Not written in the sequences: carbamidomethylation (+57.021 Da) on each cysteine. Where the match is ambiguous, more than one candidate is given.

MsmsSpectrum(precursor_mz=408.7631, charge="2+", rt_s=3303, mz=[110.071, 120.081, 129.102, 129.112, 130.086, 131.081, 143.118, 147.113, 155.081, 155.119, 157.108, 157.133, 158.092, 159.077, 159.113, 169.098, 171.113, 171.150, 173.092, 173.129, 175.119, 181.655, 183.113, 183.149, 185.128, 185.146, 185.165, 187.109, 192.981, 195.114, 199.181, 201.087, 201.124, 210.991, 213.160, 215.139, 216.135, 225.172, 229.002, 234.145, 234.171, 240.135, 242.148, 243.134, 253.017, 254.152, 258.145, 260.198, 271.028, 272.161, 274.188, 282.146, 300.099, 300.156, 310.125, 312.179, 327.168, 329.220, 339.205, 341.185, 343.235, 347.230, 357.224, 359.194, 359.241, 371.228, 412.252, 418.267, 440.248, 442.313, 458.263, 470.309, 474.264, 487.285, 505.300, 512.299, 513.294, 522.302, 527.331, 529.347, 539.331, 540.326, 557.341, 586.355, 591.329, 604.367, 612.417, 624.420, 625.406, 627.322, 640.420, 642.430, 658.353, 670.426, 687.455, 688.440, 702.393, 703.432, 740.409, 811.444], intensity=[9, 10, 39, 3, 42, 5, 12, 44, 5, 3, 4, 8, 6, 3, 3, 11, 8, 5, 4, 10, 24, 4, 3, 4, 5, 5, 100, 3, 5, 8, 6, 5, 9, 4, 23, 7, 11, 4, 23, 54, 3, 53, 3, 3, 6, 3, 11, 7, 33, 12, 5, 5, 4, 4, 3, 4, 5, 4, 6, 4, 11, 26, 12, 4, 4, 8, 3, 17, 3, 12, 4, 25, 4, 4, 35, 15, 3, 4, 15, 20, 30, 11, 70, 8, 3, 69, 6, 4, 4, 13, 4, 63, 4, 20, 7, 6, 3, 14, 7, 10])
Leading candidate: LVVSALSK
Conf.: 99%
Elemental formula: C37H69N9O11
Theoretical neutral mass: 815.5117 Da
Precursor mass error: -0.0 ppm
Backbone bonds with an ion: 7 of 7
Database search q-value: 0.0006
Order taken from the database: none
Annotated peaks: 147.113 y1, 234.145 y2, 347.230 y3, 418.267 y4, 505.300 y5, 604.367 y6, 703.432 y7, 213.160 b2, 129.102 y1-H2O, 130.086 y1-NH3, 216.135 y2-H2O, 329.220 y3-H2O, 201.124 y4-NH3^2, 487.285 y5-H2O, 586.355 y6-H2O, 185.165 a2, 240.135 internal VSA-H2O, 254.152 internal SAL-H2O, 258.145 internal VSA, 272.161 internal SAL, 359.194 internal SALS, 371.228 internal VSAL
Likely interfering peptide: IEAVAIDTVHR, 3+, precursor 408.56. Ions: 175.119 y1, 243.134 b2, 312.179 y2, 512.299 y4, 627.322 y5, 740.409 y6, 811.444 y7

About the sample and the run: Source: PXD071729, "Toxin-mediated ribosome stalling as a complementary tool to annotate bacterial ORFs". The biological source of the sample is Mycobacterium tuberculosis H37Rv. The peptides come from proteins digested with trypsin. The mass spectrometer used for acquisition was Orbitrap Eclipse.